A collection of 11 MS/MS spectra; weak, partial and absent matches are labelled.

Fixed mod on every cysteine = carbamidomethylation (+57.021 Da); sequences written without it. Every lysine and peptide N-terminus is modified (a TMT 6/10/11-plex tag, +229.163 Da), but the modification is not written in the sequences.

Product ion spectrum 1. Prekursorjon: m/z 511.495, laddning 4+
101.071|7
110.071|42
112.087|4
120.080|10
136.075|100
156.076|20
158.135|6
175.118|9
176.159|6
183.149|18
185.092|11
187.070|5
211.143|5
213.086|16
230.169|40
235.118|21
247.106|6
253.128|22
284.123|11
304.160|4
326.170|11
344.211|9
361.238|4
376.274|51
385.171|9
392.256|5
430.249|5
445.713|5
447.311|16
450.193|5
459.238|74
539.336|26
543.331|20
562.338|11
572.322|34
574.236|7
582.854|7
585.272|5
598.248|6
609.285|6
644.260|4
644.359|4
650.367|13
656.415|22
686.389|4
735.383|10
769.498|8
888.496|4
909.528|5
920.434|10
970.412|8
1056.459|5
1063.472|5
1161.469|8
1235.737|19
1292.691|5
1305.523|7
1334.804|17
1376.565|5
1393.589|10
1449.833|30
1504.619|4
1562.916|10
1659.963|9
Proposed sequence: NDLYLCDSGAQYK and a calcium ion in place of two protons (+37.947 Da), position not fixed by the fragments (0.90)
Precursor neutral mass: 2041.951 Da
Fragment assignments: 101.071 [imm(Q)], 136.075 [imm(Y)], 230.169 [whole tag], 344.211 [b1], 376.274 [y1], 459.238 [b2], 539.336 [y2], 572.322 [b3], 598.248 [y8(2+)], 650.367 [y3-NH3], 735.383 [b4], 1161.469 [b7], 1305.523 [b9], 1376.565 [b10], 1504.619 [b11]

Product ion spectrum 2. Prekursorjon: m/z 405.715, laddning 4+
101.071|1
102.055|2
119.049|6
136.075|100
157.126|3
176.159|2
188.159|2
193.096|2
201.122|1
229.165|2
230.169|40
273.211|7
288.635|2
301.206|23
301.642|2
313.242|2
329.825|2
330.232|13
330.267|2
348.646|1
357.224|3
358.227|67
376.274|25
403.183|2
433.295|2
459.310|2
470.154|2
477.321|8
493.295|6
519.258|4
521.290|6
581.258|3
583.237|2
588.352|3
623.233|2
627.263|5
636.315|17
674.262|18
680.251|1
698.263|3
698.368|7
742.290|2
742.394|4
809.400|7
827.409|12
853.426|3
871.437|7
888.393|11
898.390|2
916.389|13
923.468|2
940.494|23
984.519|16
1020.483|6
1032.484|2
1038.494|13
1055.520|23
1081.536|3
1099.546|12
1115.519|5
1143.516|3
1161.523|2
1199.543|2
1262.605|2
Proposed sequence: AGYDIEVQTK, carrying a calcium ion in place of two protons (+37.947 Da) at an undetermined site (0.90)
Precursor neutral mass: 1618.831 Da
Fragment assignments: 101.071 [imm(Q)], 136.075 [imm(Y)], 230.169 [whole tag], 273.211 [a1], 301.206 [b1], 330.232 [a2], 358.227 [b2], 376.274 [y1], 459.310 [y2-H2O], 477.321 [y2], 493.295 [a3], 521.290 [b3], 588.352 [y3-NH3], 636.315 [b4], 853.426 [y5-H2O], 871.437 [y5], 888.393 [a6], 916.389 [b6], 984.519 [y6], 1081.536 [y7-H2O], 1099.546 [y7], 1115.519 [a8], 1143.516 [b8], 1262.605 [y8]

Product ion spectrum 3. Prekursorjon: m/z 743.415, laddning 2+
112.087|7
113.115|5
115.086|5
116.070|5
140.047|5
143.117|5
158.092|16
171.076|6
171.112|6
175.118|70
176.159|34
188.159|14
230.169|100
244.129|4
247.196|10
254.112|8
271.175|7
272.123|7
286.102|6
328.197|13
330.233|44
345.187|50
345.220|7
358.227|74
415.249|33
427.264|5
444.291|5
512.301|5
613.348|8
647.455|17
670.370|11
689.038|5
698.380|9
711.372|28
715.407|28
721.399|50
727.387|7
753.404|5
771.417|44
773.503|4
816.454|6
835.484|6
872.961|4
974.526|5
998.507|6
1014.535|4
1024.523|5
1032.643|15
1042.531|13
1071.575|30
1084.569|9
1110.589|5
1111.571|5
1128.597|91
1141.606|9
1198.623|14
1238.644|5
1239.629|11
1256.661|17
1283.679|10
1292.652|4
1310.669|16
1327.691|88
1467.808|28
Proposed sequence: QGPTGTP[Oxidation]GTVGLR (0.70) / none of these (0.30)
Precursor neutral mass: 1484.815 Da
Fragment assignments: 112.087 [imm(R-NH3)], 143.117 [internal GL-CO], 158.092 [y1-NH3], 171.076 [internal P[Oxidation]G], 171.112 [internal GL], 175.118 [y1], 230.169 [whole tag], 254.112 [internal GTP[Oxidation]-H2O], 271.175 [y2-NH3], 272.123 [internal GTP[Oxidation]], 328.197 [y3-NH3], 330.233 [a1], 345.220 [y3], 358.227 [b1], 415.249 [b2], 427.264 [y4-NH3], 444.291 [y4], 512.301 [b3], 613.348 [b4], 670.370 [b5], 698.380 [y7-NH3], 715.407 [y7], 753.404 [b6-H2O], 771.417 [b6], 816.454 [y8], 974.526 [y10], 1014.535 [a9], 1024.523 [b9-H2O], 1042.531 [b9], 1071.575 [y11], 1110.589 [y12-H2O], 1111.571 [y12-NH3], 1128.597 [y12], 1141.606 [b10], 1198.623 [b11]

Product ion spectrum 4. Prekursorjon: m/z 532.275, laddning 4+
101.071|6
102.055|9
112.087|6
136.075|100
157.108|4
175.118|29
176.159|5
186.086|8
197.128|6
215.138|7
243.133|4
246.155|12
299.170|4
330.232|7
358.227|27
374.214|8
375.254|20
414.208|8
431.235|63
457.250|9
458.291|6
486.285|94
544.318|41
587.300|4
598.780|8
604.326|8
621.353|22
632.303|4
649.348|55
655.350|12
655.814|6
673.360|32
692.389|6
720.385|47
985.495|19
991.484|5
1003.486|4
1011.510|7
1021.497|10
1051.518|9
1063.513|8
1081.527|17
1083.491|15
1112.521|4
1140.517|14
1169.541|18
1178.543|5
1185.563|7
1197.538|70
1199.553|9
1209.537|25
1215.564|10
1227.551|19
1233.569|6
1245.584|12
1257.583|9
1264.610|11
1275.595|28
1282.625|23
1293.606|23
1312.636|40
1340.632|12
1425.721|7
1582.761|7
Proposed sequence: QQYALPDGSIIEIGQAR + a calcium ion in place of two protons (+37.947 Da) (site open) (0.90)
Precursor neutral mass: 2125.071 Da
Fragment assignments: 101.071 [imm(Q)], 102.055 [imm(E)], 112.087 [imm(R-NH3)], 136.075 [imm(Y)], 157.108 [y1-H2O], 175.118 [y1], 186.086 [internal GQ], 215.138 [internal IE-CO], 243.133 [internal IE], 246.155 [y2], 299.170 [internal IGQ], 330.232 [a1], 358.227 [b1], 374.214 [y3], 414.208 [y4-NH3], 431.235 [y4], 458.291 [a2], 486.285 [b2], 544.318 [y5], 598.780 [y11(2+)], 621.353 [a3], 649.348 [b3], 655.350 [y6-H2O], 673.360 [y6], 692.389 [a4], 720.385 [b4], 1083.491 [b7], 1112.521 [a8], 1140.517 [b8], 1178.543 [y11-H2O], 1199.553 [a9], 1209.537 [b9-H2O], 1227.551 [b9], 1275.595 [y12-H2O], 1293.606 [y12], 1312.636 [a10], 1340.632 [b10], 1582.761 [b12]

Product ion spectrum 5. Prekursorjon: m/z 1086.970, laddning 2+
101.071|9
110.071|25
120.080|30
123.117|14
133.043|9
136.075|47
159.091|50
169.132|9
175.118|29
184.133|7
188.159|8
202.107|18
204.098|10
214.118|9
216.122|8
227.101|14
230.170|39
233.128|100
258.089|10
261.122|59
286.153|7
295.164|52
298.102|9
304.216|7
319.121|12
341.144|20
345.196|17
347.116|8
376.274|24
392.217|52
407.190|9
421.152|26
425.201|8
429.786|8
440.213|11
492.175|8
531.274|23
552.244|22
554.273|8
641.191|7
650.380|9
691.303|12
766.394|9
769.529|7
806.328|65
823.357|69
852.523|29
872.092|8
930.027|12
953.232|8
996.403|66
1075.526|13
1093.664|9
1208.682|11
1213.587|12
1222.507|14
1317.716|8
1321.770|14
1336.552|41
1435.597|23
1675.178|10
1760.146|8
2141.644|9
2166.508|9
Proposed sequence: DWCDW[Trp->Kynurenin]PENVWCPYL (0.90)
Chemical formula: C97[13C]4H134N21[15N]O28S2 | Matched intensity: 45% | Precursor neutral mass: 2171.925 Da
Fragment assignments: 133.043 [imm(C(cam))], 136.075 [imm(Y)], 159.091 [imm(W)], 230.170 [whole tag], 295.164 [y2], 341.144 [internal PEN], 345.196 [b1], 392.217 [y3], 421.152 [internal CPY], 440.213 [internal PENV], 531.274 [b2], 552.244 [y4], 691.303 [b3], 806.328 [b4], 996.403 [b5], 1222.507 [b7], 1336.552 [b8], 1435.597 [b9]

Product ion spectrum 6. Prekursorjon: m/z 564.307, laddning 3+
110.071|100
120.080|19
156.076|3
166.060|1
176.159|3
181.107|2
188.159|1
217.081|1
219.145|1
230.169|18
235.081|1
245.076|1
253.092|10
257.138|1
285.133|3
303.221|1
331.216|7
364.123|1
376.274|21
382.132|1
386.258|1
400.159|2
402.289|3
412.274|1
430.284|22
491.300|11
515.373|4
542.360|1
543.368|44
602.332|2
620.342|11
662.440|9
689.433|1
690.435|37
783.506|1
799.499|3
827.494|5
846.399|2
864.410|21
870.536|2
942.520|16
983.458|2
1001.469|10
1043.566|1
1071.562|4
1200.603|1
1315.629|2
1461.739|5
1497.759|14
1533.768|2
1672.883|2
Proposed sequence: TVLFHDQ[Deamidated]EDK (0.99)
Chemical formula: C70[13C]8H121N15[15N]2O24 | Matched intensity: 90% | Precursor neutral mass: 1689.899 Da
Fragment assignments: 110.071 [imm(H)], 120.080 [imm(F)], 217.081 [internal DQ[Deamidated]-CO], 230.169 [whole tag], 245.076 [internal DQ[Deamidated]], 253.092 [internal HD], 257.138 [internal FH-CO], 285.133 [internal FH], 303.221 [a1], 331.216 [b1], 376.274 [y1], 382.132 [internal HDQ[Deamidated]], 400.159 [internal FHD], 402.289 [a2], 412.274 [b2-H2O], 430.284 [b2], 491.300 [y2], 515.373 [a3], 543.368 [b3], 602.332 [y3-H2O], 620.342 [y3], 662.440 [a4], 690.435 [b4], 799.499 [a5], 827.494 [b5], 846.399 [y5-H2O], 864.410 [y5], 942.520 [b6], 983.458 [y6-H2O], 1001.469 [y6], 1043.566 [a7], 1071.562 [b7], 1200.603 [b8], 1315.629 [b9]

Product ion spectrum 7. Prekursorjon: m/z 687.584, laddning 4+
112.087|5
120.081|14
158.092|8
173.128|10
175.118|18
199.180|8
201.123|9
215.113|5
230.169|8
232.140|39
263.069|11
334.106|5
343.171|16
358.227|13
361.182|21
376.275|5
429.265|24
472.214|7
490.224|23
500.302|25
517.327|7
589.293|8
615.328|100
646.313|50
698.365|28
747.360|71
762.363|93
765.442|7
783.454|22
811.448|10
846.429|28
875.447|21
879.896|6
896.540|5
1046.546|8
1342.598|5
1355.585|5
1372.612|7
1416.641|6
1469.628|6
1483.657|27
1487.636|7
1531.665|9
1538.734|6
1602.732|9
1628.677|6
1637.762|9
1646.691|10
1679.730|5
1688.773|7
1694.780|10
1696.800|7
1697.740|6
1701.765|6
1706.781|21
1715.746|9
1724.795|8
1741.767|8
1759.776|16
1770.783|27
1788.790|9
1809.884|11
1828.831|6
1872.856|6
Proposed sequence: unidentified
Precursor neutral mass: 2746.307 Da

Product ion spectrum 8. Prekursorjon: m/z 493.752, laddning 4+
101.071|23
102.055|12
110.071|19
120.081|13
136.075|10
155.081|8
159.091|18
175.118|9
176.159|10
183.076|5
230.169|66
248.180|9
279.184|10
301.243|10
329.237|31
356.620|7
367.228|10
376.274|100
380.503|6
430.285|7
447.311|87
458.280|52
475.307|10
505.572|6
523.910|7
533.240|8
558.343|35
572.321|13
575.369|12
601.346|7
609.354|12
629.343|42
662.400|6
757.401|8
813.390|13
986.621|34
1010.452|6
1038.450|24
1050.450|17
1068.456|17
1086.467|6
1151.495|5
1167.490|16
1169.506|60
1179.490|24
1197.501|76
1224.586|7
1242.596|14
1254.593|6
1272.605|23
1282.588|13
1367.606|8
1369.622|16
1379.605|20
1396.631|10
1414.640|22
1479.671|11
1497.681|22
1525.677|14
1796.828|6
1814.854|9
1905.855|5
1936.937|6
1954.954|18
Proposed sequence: VENGAGWSELSQAK and a calcium ion in place of two protons (+37.947 Da), position not fixed by the fragments (0.90)
Precursor neutral mass: 1970.979 Da
Fragment assignments: 101.071 [imm(Q)], 102.055 [imm(E)], 159.091 [imm(W)], 230.169 [whole tag], 301.243 [a1], 329.237 [b1], 376.274 [y1], 430.285 [a2], 447.311 [y2], 458.280 [b2], 558.343 [y3-NH3], 572.321 [b3], 575.369 [y3], 601.346 [a4], 629.343 [b4], 662.400 [y4], 757.401 [b6], 1169.506 [a9], 1179.490 [b9-H2O], 1197.501 [b9], 1254.593 [y9-H2O], 1272.605 [y9], 1379.605 [b11-H2O], 1497.681 [y12-NH3], 1525.677 [b12]

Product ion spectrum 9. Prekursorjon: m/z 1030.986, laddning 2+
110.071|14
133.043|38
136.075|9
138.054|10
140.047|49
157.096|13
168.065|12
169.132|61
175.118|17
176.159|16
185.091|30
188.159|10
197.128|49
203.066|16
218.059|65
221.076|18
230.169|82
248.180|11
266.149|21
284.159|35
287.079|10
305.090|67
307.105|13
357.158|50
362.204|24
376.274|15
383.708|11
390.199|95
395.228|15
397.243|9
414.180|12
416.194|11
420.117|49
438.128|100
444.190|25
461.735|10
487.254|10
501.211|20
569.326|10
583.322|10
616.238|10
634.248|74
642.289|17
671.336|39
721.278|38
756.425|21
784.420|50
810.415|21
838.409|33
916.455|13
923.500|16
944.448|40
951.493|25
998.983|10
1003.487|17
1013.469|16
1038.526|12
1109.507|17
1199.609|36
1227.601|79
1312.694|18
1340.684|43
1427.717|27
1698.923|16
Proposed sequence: CPPSICSPVISPVCGSD (0.99)
Chemical formula: C83[13C]4H142N21[15N]O29S3 | Matched intensity: 66% | Precursor neutral mass: 2059.957 Da
Fragment assignments: 133.043 [imm(C(cam))], 203.066 [y2-H2O], 221.076 [y2], 230.169 [whole tag], 266.149 [internal SPV-H2O], 284.159 [internal SPV], 287.079 [internal CGS-H2O], 305.090 [internal CGS], 357.158 [internal PVC], 362.204 [a1], 390.199 [b1], 395.228 [internal PPSI], 397.243 [internal SPVI], 414.180 [internal PVCG], 420.117 [y4-H2O], 438.128 [y4], 444.190 [internal CSPV], 487.254 [b2], 501.211 [internal PVCGS], 616.238 [y6-H2O], 634.248 [y6], 642.289 [internal PPSICS], 671.336 [b4], 721.278 [y7], 756.425 [a5], 784.420 [b5], 916.455 [a6], 944.448 [b6], 1013.469 [b7-H2O], 1199.609 [a9], 1227.601 [b9], 1312.694 [a10], 1340.684 [b10], 1427.717 [b11]

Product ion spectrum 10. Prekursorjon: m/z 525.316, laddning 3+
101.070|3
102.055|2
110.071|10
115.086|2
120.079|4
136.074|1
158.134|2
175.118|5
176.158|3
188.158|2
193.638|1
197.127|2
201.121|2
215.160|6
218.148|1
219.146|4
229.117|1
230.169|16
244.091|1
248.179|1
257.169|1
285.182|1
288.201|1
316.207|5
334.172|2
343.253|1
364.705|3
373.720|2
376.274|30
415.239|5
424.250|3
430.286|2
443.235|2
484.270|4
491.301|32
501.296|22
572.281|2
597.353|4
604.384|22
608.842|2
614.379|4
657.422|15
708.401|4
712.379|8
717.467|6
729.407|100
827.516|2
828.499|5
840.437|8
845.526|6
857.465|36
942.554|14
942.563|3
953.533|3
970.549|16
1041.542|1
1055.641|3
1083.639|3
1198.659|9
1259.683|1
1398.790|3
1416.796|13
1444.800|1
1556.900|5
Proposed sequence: RDLDQLIDK (0.75) / none of these (0.25)
Precursor neutral mass: 1572.926 Da
Fragment assignments: 101.070 [imm(Q)], 193.638 [b1(2+)], 201.121 [internal DL-CO], 229.117 [internal DL], 230.169 [whole tag], 244.091 [internal DQ], 376.274 [y1], 484.270 [b2-NH3], 491.301 [y2], 501.296 [b2], 597.353 [b3-NH3], 604.384 [y3], 614.379 [b3], 712.379 [b4-NH3], 717.467 [y4], 729.407 [b4], 827.516 [y5-H2O], 828.499 [y5-NH3], 840.437 [b5-NH3], 845.526 [y5], 857.465 [b5], 942.554 [a6], 970.549 [b6], 1055.641 [a7], 1083.639 [b7], 1198.659 [b8]

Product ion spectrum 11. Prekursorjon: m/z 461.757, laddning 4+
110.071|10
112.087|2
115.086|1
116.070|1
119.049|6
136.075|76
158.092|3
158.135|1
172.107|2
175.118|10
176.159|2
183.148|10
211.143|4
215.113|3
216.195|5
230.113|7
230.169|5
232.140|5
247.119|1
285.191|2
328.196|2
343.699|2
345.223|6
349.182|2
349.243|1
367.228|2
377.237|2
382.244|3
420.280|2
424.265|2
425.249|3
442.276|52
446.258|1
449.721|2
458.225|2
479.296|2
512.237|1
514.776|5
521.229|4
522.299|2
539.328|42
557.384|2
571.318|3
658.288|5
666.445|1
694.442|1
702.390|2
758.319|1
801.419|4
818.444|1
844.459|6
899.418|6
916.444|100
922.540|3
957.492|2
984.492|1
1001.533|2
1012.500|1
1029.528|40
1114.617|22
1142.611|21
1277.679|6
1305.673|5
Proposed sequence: HYRDN[Deamidated]LIYPPIGR (0.95)
Chemical formula: C82[13C]4H131N22[15N]O22 | Matched intensity: 85% | Precursor neutral mass: 1842.999 Da
Fragment assignments: 110.071 [imm(H)], 112.087 [imm(R-NH3)], 136.075 [imm(Y)], 158.092 [y1-NH3], 175.118 [y1], 183.148 [internal PI-CO], 211.143 [internal PI], 215.113 [y2-NH3], 230.169 [whole tag], 232.140 [y2], 328.196 [y3-NH3], 343.699 [b3(2+)], 345.223 [y3], 367.228 [b1], 424.265 [y4-H2O], 425.249 [y4-NH3], 442.276 [y4], 449.721 [b5-H2O(2+)], 522.299 [y9(2+)], 539.328 [y5], 702.390 [y6], 801.419 [b4], 899.418 [b5-NH3], 916.444 [b5], 1001.533 [a6], 1012.500 [b6-NH3], 1029.528 [b6], 1114.617 [a7], 1142.611 [b7], 1277.679 [a8], 1305.673 [b8]

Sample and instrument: The material is from Nematostella vectensis. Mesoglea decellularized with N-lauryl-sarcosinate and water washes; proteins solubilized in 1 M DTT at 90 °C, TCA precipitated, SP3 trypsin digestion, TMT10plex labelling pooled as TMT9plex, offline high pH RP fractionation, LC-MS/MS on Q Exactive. Protease for the digest: trypsin. Data acquired on Q Exactive.